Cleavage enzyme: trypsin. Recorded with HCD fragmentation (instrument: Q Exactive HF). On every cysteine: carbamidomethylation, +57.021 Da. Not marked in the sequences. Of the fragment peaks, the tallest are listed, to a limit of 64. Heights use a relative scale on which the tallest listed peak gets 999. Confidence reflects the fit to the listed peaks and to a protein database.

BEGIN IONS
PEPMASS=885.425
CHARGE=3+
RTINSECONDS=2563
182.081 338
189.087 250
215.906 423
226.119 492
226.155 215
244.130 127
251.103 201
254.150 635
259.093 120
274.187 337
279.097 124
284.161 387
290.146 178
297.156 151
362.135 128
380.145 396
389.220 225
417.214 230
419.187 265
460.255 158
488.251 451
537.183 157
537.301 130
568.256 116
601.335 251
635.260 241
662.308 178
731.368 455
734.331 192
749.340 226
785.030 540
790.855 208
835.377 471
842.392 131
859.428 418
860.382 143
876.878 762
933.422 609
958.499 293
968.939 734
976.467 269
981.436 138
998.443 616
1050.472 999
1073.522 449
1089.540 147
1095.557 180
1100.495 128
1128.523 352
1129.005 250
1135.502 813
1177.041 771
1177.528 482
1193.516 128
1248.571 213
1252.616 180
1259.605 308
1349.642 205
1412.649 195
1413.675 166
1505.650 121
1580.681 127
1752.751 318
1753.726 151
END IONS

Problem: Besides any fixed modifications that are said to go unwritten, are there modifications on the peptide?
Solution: No, nothing to report.

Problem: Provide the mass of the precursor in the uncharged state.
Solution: Computed: 2653.253 Da. Method: (m/z − 1.00728) × 3.

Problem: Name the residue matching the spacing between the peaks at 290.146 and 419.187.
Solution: Here the gap is 129.041, a match for glutamate (E) with its residue mass of 129.043.

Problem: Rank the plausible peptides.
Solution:
* TSLPGVYAIGDCATIHYTVTDEDR [90%]

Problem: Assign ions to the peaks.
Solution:
y2 +DR: 290.146
y3 +E: 419.187
y5 +TD: 635.260
y6 +V: 734.331
y7 +T: 835.377
y8 +Y: 998.443
y9 +H: 1135.502
y9^2: 568.256
y11 +TI: 1349.642
y13^2 +CA: 790.855
y15 +GD: 1752.751
y15^2: 876.878
y16^2 +I: 933.422
y17^2 +A: 968.939
y18^2 +Y: 1050.472
y20^2 +GV: 1128.523
y21^2 +P: 1177.041
y21^3: 785.030
b2 +TS: 189.087
b3-H2O: 284.161
b6-H2O: 537.301
int(PGV): 254.150
int(PGVY): 417.214
int(PGVYA): 488.251
int(PGVYAI): 601.335
Apparently also in the isolation window: YTDMWDVQGGLDDVR, charge 2, m/z 885.39; its peaks: y2 274.187, b3 380.145, y7 731.368, y8 859.428, y9 958.499, y10 1073.522, y11 1259.605